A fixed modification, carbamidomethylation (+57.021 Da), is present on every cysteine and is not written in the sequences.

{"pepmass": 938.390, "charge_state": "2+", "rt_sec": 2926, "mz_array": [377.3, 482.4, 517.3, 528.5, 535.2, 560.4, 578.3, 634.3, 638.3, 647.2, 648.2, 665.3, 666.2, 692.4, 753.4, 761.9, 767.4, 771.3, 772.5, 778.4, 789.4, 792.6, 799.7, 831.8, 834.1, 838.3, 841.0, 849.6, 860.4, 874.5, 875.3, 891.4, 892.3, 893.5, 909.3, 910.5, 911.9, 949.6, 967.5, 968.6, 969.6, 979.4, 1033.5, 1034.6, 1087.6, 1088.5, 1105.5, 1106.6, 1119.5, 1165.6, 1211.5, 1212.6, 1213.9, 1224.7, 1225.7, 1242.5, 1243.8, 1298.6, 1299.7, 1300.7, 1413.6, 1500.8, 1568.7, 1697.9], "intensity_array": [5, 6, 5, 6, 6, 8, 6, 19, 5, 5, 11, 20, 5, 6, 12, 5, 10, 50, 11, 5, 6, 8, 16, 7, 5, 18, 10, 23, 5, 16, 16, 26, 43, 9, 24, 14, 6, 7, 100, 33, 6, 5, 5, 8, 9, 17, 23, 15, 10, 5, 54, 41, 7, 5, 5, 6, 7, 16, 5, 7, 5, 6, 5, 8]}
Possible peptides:
  SCESNSPFPVHPGTAEC | high
Formula: C77H114N22O29S2; Theoretical neutral mass: 1874.7563 Da; Backbone bonds with an ion: 8 of 16; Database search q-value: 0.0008; Cleavage: one end was not made by the enzyme; Residues the ladder does not order: S1-E3, S4-N5, P7-F8, P9-V10, P12-A15
Interpreted peaks:
  377.3 b3
  578.3 b5
  634.3 y6
  647.2 b6-18
  648.2 b6-17
  665.3 b6
  666.2 b6 isotope
  771.3 y7
  772.5 y7 isotope
  849.6 b16(2+)
  891.4 b8-18
  892.3 b8-17
  893.5 b8-17 isotope
  909.3 b8
  910.5 b8 isotope
  949.6 y9-18
  967.5 y9
  968.6 y9 isotope
  1087.6 b10-18
  1088.5 b10-17
  1105.5 b10
  1106.6 b10 isotope
  1211.5 y11
  1212.6 y11 isotope
  1224.7 b11-18
  1242.5 b11
  1298.6 y12
  1299.7 y12 isotope
  1568.7 b15

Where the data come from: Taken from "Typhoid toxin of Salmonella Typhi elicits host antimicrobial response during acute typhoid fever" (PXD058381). In terms of species, the sample is from Homo sapiens. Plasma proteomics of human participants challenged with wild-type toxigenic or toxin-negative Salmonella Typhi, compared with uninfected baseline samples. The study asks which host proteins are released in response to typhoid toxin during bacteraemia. The sample: material: blood plasma, immunodepleted of 14 abundant proteins. Digestion of the proteins employed trypsin. Spectra were recorded on LTQ Orbitrap Elite using CID fragmentation. Fragment tolerance: 0.5 m/z.